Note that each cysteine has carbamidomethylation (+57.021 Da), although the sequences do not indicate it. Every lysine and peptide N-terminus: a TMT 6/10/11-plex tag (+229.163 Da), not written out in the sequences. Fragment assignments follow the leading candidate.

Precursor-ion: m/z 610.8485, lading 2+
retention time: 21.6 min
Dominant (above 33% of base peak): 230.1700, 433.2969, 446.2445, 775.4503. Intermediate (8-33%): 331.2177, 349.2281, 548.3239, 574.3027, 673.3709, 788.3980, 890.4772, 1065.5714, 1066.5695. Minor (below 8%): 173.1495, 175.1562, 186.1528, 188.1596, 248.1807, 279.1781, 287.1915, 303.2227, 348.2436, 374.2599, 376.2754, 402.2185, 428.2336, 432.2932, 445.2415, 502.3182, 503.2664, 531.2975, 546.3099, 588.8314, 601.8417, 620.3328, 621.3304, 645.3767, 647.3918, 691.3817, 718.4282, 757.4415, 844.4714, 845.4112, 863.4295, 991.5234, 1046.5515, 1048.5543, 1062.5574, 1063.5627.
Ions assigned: y(1) 376.28, y(2) 433.30, y(3) 548.32, y(5) 775.45, y(6) 890.48, b(1) 331.22, b(2) 446.24, b(4) 673.37, b(5) 788.40, b(6) 845.41, y(3)-NH3 531.30, y(5)-H2O 757.44, b(2)-H2O 428.23, a(1) 303.22, a(4) 645.38, parent-H2O^2 601.84, intact tag 230.17
Peptide: TN[Deamidated]NIDGK, probability 0.98
Modified residues: deamidation on N2; Error: +0.8 ppm; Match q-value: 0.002; Source protein: WD repeat, SAM and U-box domain-containing protein 1 (Wdsub1, Q5FVN8); Location: 355-361; Precursor neutral mass: 1219.682 Da; Residues whose order the peaks leave open: N3-I4

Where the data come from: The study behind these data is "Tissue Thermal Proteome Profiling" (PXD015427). Sample source (organism): Rattus norvegicus. Digest: trypsin. The spectra come from Q Exactive, and fragmentation was by HCD.